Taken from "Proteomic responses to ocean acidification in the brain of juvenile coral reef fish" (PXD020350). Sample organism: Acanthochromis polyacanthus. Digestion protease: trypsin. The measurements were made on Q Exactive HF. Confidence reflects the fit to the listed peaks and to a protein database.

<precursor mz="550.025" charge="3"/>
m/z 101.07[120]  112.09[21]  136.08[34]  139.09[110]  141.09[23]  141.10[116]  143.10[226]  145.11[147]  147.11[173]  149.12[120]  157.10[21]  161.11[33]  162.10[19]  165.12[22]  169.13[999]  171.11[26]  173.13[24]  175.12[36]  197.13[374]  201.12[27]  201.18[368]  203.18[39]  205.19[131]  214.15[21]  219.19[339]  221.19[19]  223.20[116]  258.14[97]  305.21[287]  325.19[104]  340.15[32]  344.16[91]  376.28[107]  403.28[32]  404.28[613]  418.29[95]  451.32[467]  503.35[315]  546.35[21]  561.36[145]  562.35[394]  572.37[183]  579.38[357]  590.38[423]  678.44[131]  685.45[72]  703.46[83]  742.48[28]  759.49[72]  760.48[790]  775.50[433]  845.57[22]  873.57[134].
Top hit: (+304.21)-VVSIGIPVQK(+304.21) (firm, 99%)
Mods: an iTRAQ 8-plex tag on the N-terminus and an iTRAQ 8-plex tag on K10 | Chemical formula: C62[13C]14H134N18[15N]2O19 | Monoisotopic mass: 1647.0545 Da | Intensity explained: 73% | Protein: Alanine--tRNA ligase (AARS, A0A3Q1FTP4) | Protein's organism: Acanthochromis polyacanthus | Precursor neutral mass: 1647.053 Da | Stretches of unproven order: none
Peak annotations: 101.07 (imm(Q)), 169.13 (int(PV-CO)), 171.11 (int(IG)), 173.13 (int(SI-CO)), 197.13 (int(PV)), 201.12 (int(SI)), 258.14 (int(SIG)), 305.21 (whole tag), 325.19 (int(PVQ)), 376.28 (a1), 404.28 (b1), 451.32 (y1), 503.35 (b2), 561.36 (y2-H2O), 562.35 (y2-NH3), 572.37 (b3-H2O), 579.38 (y2), 590.38 (b3), 678.44 (y3), 685.45 (b4-H2O), 703.46 (b4), 742.48 (b5-H2O), 760.48 (b5), 775.50 (y4), 845.57 (a6), 873.57 (b6)